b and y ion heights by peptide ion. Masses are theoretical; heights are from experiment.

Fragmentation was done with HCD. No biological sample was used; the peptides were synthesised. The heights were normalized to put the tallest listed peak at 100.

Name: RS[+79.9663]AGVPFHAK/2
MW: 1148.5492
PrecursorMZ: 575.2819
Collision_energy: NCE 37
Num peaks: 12
147.113 45 y1
218.150 68 y2
324.107 17 b2
324.647 6 b6 2+
355.209 48 y3
452.165 10 b4
466.711 17 b8 2+
502.277 18 y4
551.234 100 b5
599.330 43 y5
795.355 95 b7
826.457 5 y8

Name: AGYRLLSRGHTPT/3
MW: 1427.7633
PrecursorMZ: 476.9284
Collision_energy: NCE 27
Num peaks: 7
217.118 100 y2
318.166 8 y3
459.269 3 b8 2+
487.780 2 b9 2+
556.310 42 b10 2+
606.833 79 b11 2+
679.370 2 y12 2+

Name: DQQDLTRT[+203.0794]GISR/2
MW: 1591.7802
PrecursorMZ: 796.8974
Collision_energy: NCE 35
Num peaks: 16
175.119 27 y1
244.093 13 b2
262.151 6 y2
372.151 2 b3
432.257 6 y4
446.746 2 y6 2+
487.178 5 b4
497.270 4 y7 2+
553.812 63 y8 2+
600.262 1 b5
611.325 4 y9 2+
675.355 6 y10 2+
736.384 4 y5
739.384 100 y11 2+
857.411 3 b7
1418.676 4 b11

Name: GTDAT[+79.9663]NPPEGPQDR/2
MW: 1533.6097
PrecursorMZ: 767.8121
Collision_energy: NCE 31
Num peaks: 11
159.076 1 b2
175.119 3 y1
274.103 6 b3
345.140 3 b4
448.217 24 y8 2+
515.257 3 y4
572.279 15 y5
701.321 5 y6
798.374 28 y7
895.427 100 y8
1009.470 12 y9

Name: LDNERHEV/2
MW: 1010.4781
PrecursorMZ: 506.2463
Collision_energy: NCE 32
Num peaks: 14
118.086 6 y1
229.118 69 b2
343.161 9 b3
383.186 30 b6 2+
384.188 15 y3
392.191 49 y6 2+
447.707 52 b7 2+
449.704 43 y7 2+
540.289 23 y4
628.305 24 b5
669.331 15 y5
765.364 49 b6
783.374 67 y6
898.401 100 y7

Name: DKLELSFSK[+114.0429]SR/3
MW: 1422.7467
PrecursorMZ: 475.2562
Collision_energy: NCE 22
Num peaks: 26
175.119 3 y1
244.129 5 b2
252.648 6 y3 2+
262.151 21 y2
296.164 27 y4 2+
300.174 2 b5 2+
343.690 7 b6 2+
357.213 4 b3
369.698 34 y5 2+
413.214 12 y6 2+
417.224 3 b7 2+
460.740 7 b8 2+
469.756 10 y7 2+
486.256 15 b4
504.289 32 y3
534.278 5 y8 2+
581.809 7 b9 2+
590.820 16 y9 2+
591.321 100 y4
599.340 26 b5
686.372 38 b6
738.389 28 y5
825.421 11 y6
833.440 14 b7
920.472 3 b8
938.505 3 y7